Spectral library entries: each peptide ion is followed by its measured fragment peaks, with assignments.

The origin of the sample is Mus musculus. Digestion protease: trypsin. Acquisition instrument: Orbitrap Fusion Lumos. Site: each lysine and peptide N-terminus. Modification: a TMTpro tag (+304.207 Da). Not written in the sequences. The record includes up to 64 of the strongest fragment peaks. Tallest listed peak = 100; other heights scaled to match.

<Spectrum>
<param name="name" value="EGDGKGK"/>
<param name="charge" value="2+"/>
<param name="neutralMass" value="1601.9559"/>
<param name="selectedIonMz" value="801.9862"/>
<mz>121.5515 143.6821 175.1187 178.3038 185.6342 188.7764 219.4397 230.1691 231.9238 232.1408 232.1758 257.5358 275.5306 301.3692 305.2131 388.2864 406.2605 434.2547 451.3177 464.7290 491.2765 508.3397 533.8071 585.3580 606.3035 721.3900 837.5297 840.5377 842.5449 853.4684 940.5465 997.6625 1009.5726 1012.5858 1015.5859 1095.6257 1124.6095 1124.9984 1138.6167 1144.6289 1152.6447 1169.7109 1171.9753 1216.6671 1265.6716 1282.6815 1288.6992 1294.7081 1298.7571 1352.7997 1366.3114 1370.7894 1373.7957 1423.8011 1441.8248 1442.8251 1475.8546</mz>
<intensity>2 2 4 10 3 3 3 29 3 3 8 3 3 3 18 9 4 12 8 3 4 14 3 4 31 3 13 6 9 3 4 57 5 5 4 13 3 3 6 4 6 11 3 5 3 6 3 4 9 3 3 8 16 7 44 100 4</intensity>
<assignment>"" "" "" "" "" "" "" "" "" "" "" "" "" "" "intact tag" "" "a1" "b1" "y1" "" "b2" "y2" "" "y6²⁺" "b3" "" "" "" "" "" "" "y4" "" "" "" "b5" "" "" "" "" "b6" "y6" "" "" "" "" "" "" "" "" "" "" "" "" "" "" ""</assignment>
</Spectrum>
Conf.: 95%